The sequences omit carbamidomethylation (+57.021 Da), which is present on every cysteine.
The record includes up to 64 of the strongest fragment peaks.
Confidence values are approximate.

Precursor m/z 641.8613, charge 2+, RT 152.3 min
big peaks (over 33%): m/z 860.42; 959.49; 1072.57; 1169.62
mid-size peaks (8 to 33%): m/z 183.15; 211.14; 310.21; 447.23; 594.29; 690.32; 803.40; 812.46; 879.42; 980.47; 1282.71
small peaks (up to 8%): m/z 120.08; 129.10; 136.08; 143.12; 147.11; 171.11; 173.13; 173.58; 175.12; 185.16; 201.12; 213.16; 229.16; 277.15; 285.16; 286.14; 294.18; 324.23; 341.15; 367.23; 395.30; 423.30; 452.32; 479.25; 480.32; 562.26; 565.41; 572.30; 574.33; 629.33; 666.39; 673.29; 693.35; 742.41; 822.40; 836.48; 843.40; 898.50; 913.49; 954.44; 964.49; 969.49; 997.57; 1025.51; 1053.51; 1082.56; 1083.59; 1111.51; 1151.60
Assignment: IPIVGIQDSGGAR, confident, 99%
Modified residues: none
Formula: C55H95N17O18
Monoisotopic mass: 1281.7041 Da
Mass error: +3.1 ppm
Explained intensity: 78%
Backbone bonds with an ion: 9 of 12
Observed mass: 1281.708 Da
What each peak is:
143.12,int GI-CO
171.11,int GI
175.12,y1
183.15,a2
185.16,int IV-CO
211.14,b2
213.16,int IV
310.21,int PIV
324.23,b3
367.23,int PIVG
395.30,a4
423.30,b4
447.23,y5
452.32,a5
480.32,b5
562.26,y6
673.29,y7-NH3
690.32,y7
803.40,y8
836.48,b8
843.40,y9-NH3
860.42,y9
959.49,y10
1072.57,y11
1169.62,y12
1282.71,precursor

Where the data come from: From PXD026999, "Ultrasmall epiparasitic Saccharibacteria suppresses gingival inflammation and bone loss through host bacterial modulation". The biological material was derived from Schaalia odontolytica. The study asks how association with the ultrasmall epibiont Saccharibacteria (TM7) changes its host bacterium Schaalia odontolytica XH001 and its ability to induce periodontal inflammation. Cell wall proteomes of XH001 cultures with and without the TM7 epibiont (5 biological replicates each) were compared by nanoLC-MS/MS. Sample details: material: cell wall; medium: brain heart infusion (BHI) broth; time: 24 h growth; extract: mutanolysin-released cell wall proteins. Proteins were subjected to digestion with trypsin. Recorded on Orbitrap Fusion.